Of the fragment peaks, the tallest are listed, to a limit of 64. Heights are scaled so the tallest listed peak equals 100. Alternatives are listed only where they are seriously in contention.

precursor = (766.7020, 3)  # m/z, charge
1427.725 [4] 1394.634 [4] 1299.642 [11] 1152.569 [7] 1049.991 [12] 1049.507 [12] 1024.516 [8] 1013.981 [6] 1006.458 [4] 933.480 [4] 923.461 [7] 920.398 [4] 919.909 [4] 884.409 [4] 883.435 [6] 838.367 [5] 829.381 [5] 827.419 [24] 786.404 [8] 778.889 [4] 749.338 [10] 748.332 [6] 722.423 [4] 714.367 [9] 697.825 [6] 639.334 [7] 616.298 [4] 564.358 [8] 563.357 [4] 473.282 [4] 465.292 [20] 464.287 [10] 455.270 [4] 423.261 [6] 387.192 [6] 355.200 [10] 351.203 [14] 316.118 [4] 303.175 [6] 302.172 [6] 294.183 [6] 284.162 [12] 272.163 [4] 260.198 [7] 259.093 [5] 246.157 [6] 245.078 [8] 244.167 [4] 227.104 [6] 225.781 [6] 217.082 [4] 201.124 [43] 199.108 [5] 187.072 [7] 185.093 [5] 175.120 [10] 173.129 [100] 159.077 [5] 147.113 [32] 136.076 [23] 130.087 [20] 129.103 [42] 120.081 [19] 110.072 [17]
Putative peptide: SLADEEPEKFQTHFSEYIK (99%)
PTMs: none
Elemental formula: C104H152N24O35
Calculated monoisotopic mass: 2297.0852 Da
Error: -0.4 ppm
Stretches of unproven order: S1-L2, S15-E16
Annotated peaks: y1 147.113, y2 260.198, y3 423.261, y5 639.334, y6 786.404, y7 923.461, y8 1024.516, y9 1152.569, y10 1299.642, y11 1427.725, y11++ 714.367, y12++ 778.889, y13++ 827.419, y16++ 1013.981, y17++ 1049.507, b2 201.124, b3 272.163, b4 387.192, y1-H2O 129.103, y1-NH3 130.087, y14-NH3++ 883.435, b13-NH3++ 748.332, a2 173.129, a3 244.167, internal-AD-CO 159.077, internal-AD 187.072, internal-EP-CO 199.108, internal-SE 217.082, internal-EP 227.104, internal-DE 245.078, internal-EE 259.093, internal-PEK 355.200, imm(H) 110.072, imm(F) 120.081, imm(Y) 136.076

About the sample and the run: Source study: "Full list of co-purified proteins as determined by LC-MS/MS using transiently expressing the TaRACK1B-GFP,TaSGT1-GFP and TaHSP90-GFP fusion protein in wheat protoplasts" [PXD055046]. Sample origin: Triticum aestivum. Experimental condition: material: protoplasts; genotype: transient expression of TaSGT1-GFP; treatment: bait TaSGT1-GFP; time: 16 h after transfection; extract: immunoprecipitation eluate. Enzyme used for proteolysis: trypsin. Precursors were fragmented using HCD.